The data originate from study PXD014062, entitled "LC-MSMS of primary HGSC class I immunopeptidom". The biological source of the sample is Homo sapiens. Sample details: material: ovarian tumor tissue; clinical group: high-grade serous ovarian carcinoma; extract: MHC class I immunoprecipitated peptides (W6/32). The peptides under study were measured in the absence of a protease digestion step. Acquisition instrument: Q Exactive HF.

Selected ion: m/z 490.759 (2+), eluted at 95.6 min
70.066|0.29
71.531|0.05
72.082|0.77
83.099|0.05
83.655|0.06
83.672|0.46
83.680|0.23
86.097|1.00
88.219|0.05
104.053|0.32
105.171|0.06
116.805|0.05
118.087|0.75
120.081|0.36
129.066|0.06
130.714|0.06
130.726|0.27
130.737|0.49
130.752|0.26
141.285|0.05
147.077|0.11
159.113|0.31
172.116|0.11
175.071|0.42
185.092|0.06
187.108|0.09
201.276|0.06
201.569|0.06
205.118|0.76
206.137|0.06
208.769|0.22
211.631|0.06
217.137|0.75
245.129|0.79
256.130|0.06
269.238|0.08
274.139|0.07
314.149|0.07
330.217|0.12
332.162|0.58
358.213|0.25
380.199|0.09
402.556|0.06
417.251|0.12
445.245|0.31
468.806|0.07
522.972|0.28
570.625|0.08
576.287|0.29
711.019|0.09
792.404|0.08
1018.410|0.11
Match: MLSPFISSV
Estimated probability: 98%
Not ruled out: nothing close
Mods: none
Elemental formula: C45H73N9O13S
Monoisotopic mass: 979.5049 Da
Share of listed intensity explained: 65%
Cleavages seen: 5 of 8
Protein: BRISC and BRCA1-A complex member 2 (BABAM2, Q9NXR7)
Location: 13-21
Neutral mass: 979.503 Da
Residues whose order the peaks leave open: M1-L2, P4-F5, I6-S7
Marked peaks: 118.087 [y(1)]; 205.118 [y(2)]; 245.129 [b(2)]; 332.162 [b(3)]; 576.287 [b(5)]; 187.108 [y(2)-H2O]; 274.139 [y(3)-H2O]; 314.149 [b(3)-H2O]; 217.137 [a(2)]; 147.077 [internal SS-CO]; 175.071 [internal SS]; 185.092 [internal SP]; 358.213 [internal PFI]; 445.245 [internal LSPF]; 70.066 [Imm-P]; 72.082 [Imm-V]; 86.097 [Imm-L/I]; 104.053 [Imm-M]; 120.081 [Imm-F]